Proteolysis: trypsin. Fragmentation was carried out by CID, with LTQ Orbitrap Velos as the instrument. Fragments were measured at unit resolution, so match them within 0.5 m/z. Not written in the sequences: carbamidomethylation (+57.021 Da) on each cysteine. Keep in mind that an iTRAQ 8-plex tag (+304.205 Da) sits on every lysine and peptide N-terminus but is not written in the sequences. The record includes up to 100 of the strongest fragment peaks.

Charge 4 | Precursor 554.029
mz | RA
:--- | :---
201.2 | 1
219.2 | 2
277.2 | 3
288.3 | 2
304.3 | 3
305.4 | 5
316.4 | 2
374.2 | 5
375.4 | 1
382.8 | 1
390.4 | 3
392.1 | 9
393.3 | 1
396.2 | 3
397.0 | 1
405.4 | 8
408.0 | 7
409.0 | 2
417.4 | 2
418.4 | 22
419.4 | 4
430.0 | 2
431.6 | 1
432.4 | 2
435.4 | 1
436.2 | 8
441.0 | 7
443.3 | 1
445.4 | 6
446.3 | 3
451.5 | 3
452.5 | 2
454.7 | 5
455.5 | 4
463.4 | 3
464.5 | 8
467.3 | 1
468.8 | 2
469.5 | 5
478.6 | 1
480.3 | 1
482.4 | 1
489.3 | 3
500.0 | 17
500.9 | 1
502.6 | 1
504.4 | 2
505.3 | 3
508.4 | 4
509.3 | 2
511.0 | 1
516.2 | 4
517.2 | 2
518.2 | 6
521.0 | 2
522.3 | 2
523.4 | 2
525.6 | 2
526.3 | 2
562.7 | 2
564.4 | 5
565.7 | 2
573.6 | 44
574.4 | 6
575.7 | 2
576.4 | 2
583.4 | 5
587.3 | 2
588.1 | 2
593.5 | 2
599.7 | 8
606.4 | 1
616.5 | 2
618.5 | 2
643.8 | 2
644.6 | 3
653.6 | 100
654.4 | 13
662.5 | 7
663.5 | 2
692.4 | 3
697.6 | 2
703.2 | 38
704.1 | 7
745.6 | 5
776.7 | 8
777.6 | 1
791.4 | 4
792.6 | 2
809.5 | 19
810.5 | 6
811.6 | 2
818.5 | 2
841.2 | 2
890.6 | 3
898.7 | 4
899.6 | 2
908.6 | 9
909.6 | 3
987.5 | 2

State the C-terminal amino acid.
It is arginine (R).

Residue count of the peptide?
15 amino acid residues.

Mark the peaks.
304.3 -> y2 +ER, 464.5 -> y7^2, 500.0 -> y8^2 +A, 573.6 -> y9^2 +F, 653.6 -> y10^2 +C, 703.2 -> y11^2 +V, 776.7 -> y12^2 +M[+15.9949], 898.7 -> y14^2 +DE, 418.4 -> b1 +I, 662.5 -> b3 +DE, 809.5 -> b4 +M[+15.9949], 908.6 -> b5 +V, 791.4 -> b4-H2O, 390.4 -> a1, 419.4 -> b1 M+1, 663.5 -> b3 M+1, 792.6 -> b4-H2O M+1, 810.5 -> b4 M+1, 909.6 -> b5 M+1

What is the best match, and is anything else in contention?
IDEM[+15.9949]VCFALPQREER
Probability correct: 99%

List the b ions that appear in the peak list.
b1, b3, b4 and b5.